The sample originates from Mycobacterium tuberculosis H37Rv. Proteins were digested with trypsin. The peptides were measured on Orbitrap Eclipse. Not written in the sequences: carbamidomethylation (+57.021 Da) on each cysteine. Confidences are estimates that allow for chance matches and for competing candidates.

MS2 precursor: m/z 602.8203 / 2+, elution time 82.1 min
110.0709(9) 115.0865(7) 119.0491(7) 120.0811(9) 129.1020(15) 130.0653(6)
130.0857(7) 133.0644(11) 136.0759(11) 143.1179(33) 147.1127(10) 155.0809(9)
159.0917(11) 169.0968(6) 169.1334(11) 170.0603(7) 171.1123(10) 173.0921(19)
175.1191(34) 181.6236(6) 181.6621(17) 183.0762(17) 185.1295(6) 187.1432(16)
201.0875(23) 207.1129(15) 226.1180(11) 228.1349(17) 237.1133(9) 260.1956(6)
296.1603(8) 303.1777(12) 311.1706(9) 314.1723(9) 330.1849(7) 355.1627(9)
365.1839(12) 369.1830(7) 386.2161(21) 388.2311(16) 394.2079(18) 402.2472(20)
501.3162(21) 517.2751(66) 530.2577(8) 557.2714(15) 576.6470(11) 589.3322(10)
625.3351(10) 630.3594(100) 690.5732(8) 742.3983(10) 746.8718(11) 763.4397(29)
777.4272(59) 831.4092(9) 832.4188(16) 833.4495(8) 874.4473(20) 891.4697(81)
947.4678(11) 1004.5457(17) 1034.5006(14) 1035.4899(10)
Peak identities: 175.12: y1; 303.18: y2; 402.25: y3; 517.28: y4; 630.36: y5; 777.43: y6; 891.47: y7; 1004.55: y8; 201.09: b2; 314.17: b3; 874.45: y7-NH3; 183.08: b2-H2O; 296.16: b3-H2O; 557.27: b5-H2O; 173.09: a2; 185.13: int AL; 228.13: int LN; 120.08: immonium F
Peptide: EALNFIDVQR (confidence 0.99)
Monoisotopic mass: 1203.6248 Da
Backbone bonds with an ion: 8 of 9
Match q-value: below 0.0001
Source protein: (7aS)-7a-methyl-1,5-dioxo-2,3,5,6,7,7a-hexahydro-1H-indene-carboxyl-CoA hydrolase (echA20, I6Y3U6)
Protein positions: 206-215
Organism: Mycobacterium tuberculosis
Measured neutral mass: 1203.626 Da
Order not fixed by the main ion series: E1-A2